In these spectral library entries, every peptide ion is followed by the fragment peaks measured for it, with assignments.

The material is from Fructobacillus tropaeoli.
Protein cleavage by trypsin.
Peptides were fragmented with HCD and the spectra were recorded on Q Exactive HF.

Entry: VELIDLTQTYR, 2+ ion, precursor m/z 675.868
55.055   4
70.066   16
72.081   80 immonium V
74.061   2 immonium T
84.045   9 immonium E-H2O
84.081   3
86.097   79 immonium L/I
87.056   1
88.040   3 immonium D
101.071   8 immonium Q
102.055   8 immonium E
110.072   2
120.081   12
129.102   9
136.076   14 immonium Y
143.118   5
147.076   1
147.113   2
158.093   2 y1-NH3
169.097   2
171.113   6
171.149   2
173.129   2
175.119   10 y1
183.113   4
185.165   3
187.108   1
187.144   4 int(LT-CO)
199.145   2
199.180   18 int(LI-CO)
201.123   45 a2
212.203   17
215.139   6 int(LT)
227.175   8 int(LI)
228.134   11
228.172   2
229.118   100 b2
232.141   6
242.150   2
243.134   5 int(EL)
270.181   7
297.183   2
303.728   4
314.206   2 a3
327.203   2
338.180   3 y2
342.202   36 b3
346.182   2
347.168   3
353.185   2
369.246   2
427.289   2
439.229   4 y3
445.251   4
446.237   3
501.305   2
567.286   4 y4
593.304   2
610.315   2
668.338   11 y5
705.364   3
781.422   4 y6
782.414   2
896.442   4 y7
Assignment confidence: 99%

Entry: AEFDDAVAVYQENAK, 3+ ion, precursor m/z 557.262
55.055   7
56.050   2
70.066   11
72.081   100 immonium V
72.086   2
84.045   10 immonium E-H2O
84.081   4 immonium K-NH3
86.097   30
87.055   2 immonium N
101.071   12 immonium Q
102.055   9 immonium E
104.053   3
110.071   5
120.081   15 immonium F
129.066   2
129.102   7 y1-H2O
130.086   4 y1-NH3
136.076   30 immonium Y
143.117   8 int(AV-CO)
144.065   3
145.096   2
147.113   7 y1
155.081   6
157.133   7
159.076   2 int(DA-CO)
171.112   4 int(AV)
173.092   14 a2
181.097   2
185.128   3
185.165   2
187.071   3 int(DA)
187.144   7
189.087   2
200.103   2
201.086   10 b2
201.122   3 y2-NH3
218.150   4 y2
235.143   3
242.149   4 int(AVA)
244.091   2 int(EN)
258.109   2 int(QE)
263.104   2 int(FD)
286.139   3 int(DAV)
292.128   4 int(YQ)
302.097   5 int(DDA)
303.739   6
313.187   2
332.192   5 y3
355.124   2
357.177   2 int(DAVA)
374.133   2
378.128   6 int(FDD)
388.255   2
421.170   2 int(YQE)
443.226   2 y4-H2O
449.165   2 int(FDDA)
455.258   2
461.236   6 y4
560.194   2 b5-H2O
572.271   4 y5-NH3
574.321   2
589.297   5 y5
654.354   2
752.353   7 y6
Assignment confidence: 99%

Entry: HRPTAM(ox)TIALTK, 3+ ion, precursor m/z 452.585
55.055   2
56.050   8
69.071   3
70.029   2
70.066   10 immonium P
72.081   31
74.061   17 y1++
84.045   12
84.081   32 immonium K-NH3
86.097   100 immonium L/I
87.056   6
88.040   3
101.071   3
102.055   5
110.072   35 immonium H
115.087   2
129.102   31 y1-H2O
130.086   14 y1-NH3
132.081   6
136.075   6
143.118   4
145.097   6
147.113   14 y1
155.082   2
157.133   3
159.078   2
159.091   8
170.060   10
171.113   3
173.092   4
173.128   2
175.120   2
183.113   7
185.128   2
185.165   2
187.144   7
201.123   11
213.160   2
213.505   3
213.524   6
213.547   11
213.581   2
215.139   3
226.118   2
229.118   12
230.150   3 y2-H2O
232.140   15
248.161   6 y2
270.108   2
277.140   3 b2-NH3
294.168   3 b2
303.752   2
312.154   3
330.168   2
347.167   3
372.221   6
406.197   3 b7++
432.281   4 y4
446.235   2
448.743   3
503.258   16
563.305   2 b5
574.292   7
675.345   6
Assignment confidence: 99%